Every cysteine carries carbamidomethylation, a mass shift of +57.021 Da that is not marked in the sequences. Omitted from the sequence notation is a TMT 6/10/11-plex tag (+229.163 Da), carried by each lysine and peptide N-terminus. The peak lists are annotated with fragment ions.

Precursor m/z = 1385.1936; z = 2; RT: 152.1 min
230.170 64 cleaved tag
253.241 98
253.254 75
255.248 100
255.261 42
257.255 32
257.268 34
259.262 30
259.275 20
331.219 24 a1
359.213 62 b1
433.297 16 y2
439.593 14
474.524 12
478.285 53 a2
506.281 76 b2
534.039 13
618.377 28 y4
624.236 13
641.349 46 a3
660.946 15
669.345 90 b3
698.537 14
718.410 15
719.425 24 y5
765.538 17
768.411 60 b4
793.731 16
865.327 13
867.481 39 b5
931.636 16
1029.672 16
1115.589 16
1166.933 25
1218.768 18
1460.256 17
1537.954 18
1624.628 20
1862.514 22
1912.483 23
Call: EFYVVSGQGSFDGDSFVTGQGK (fairly confident)
Mods: only the fixed ones; Elemental formula: C119[13C]8H187N27[15N]2O40; Calculated mass: 2768.3699 Da; Precursor error: +1.0 ppm; Backbone bonds with an ion: 8 of 21; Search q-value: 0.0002; Source protein: Vitellogenin domain-containing protein (MGAL_10B068583, A0A8B6DJL7); Order not fixed by the main ion series: S6-V17, G19-Q20, G21-K22

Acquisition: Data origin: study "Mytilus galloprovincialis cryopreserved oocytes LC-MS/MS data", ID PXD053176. Species sampled: Mytilus galloprovincialis. Sample conditions: material: oocytes; multiplexed conditions: seawater control, DMSO 1.5 M, ethylene glycol 1.5 M, each cryoprotectant with flash freezing or monitored slow freezing; fraction: 5. Digestion protease: trypsin. Instrument: LTQ Orbitrap Elite.